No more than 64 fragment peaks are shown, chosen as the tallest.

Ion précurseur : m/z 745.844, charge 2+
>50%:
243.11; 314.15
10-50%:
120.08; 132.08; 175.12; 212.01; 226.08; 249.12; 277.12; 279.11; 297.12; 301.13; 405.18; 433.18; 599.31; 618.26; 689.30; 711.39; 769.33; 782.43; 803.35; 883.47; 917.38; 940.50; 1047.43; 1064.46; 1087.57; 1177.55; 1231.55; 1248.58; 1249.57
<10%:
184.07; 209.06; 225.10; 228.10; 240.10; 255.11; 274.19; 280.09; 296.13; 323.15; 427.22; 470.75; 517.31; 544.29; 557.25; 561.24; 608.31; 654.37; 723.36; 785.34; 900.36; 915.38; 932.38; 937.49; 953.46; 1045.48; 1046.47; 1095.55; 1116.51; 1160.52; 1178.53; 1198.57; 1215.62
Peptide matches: {"NQALFNNAGQHYN": "firm, 99%"}
Chemical formula: C64H91N21O21
Calculated mass: 1489.6698 Da
Backbone bonds with an ion: 9 of 12
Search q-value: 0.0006
Protein: Superoxide dismutase (BruAb1_0588, Q57EG8)
Location: 64-76
Species: Brucella abortus
Specificity: one end was not made by the enzyme
Residues whose order the peaks leave open: N1-Q2, H11-N13
Identified fragments: 433.18 = y3, 561.24 = y4, 618.26 = y5, 689.30 = y6, 803.35 = y7, 917.38 = y8, 1064.46 = y9, 1177.55 = y10, 1248.58 = y11, 243.11 = b2, 314.15 = b3, 427.22 = b4, 900.36 = y8-NH3, 1047.43 = y9-NH3, 1160.52 = y10-NH3, 1231.55 = y11-NH3, 225.10 = b2-H2O, 226.08 = b2-NH3, 296.13 = b3-H2O, 297.12 = b3-NH3, 1178.53 = b11-NH3, 301.13 = int. HY, 323.15 = int. GQH, 120.08 = Imm-F

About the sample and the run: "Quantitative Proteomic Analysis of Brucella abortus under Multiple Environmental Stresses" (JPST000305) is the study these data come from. Taxon: Brucella abortus. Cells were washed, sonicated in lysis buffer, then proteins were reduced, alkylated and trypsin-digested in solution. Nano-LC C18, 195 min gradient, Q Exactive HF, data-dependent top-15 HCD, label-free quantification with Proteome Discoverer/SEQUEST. Recorded for this sample: strain: 104-M; material: cells. Digestion was done with trypsin.